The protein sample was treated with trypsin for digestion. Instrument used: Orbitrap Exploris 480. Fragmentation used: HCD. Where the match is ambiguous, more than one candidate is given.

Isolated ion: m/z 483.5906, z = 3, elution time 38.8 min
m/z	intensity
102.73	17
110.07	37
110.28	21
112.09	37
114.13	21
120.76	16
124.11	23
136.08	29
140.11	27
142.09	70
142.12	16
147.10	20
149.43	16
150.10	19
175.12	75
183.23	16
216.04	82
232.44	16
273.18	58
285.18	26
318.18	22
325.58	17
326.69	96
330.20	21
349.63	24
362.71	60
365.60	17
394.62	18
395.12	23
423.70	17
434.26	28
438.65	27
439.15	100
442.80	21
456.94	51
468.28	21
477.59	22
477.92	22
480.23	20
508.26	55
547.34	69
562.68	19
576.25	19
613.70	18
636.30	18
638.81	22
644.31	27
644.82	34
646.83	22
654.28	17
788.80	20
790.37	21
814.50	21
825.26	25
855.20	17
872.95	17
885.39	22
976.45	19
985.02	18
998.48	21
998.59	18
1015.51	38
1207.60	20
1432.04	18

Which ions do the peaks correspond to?
ion	m/z
y(1)+	175.12
y(4)++	273.18
y(5)++	330.20
y(7)+	1015.51
y(7)++	508.26
b(1)+	434.26
b(2)+	547.34
b(3)+	790.37
y(6)-NH3+	885.39
y(7)-NH3+	998.48
precursor-H2O+++	477.59
precursor-NH3+++	477.92
imm R-NH3	112.09
imm Y	136.08
imm Y(ph)	216.04

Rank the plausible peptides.
[TMTpro]-EIY[Phospho]NTIRR
Conf.: 0.99

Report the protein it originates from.
Ras GTPase-activating protein 1 (RASA1, P20936), residues 458 to 465.

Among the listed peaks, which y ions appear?
y1, y4, y5 and y7.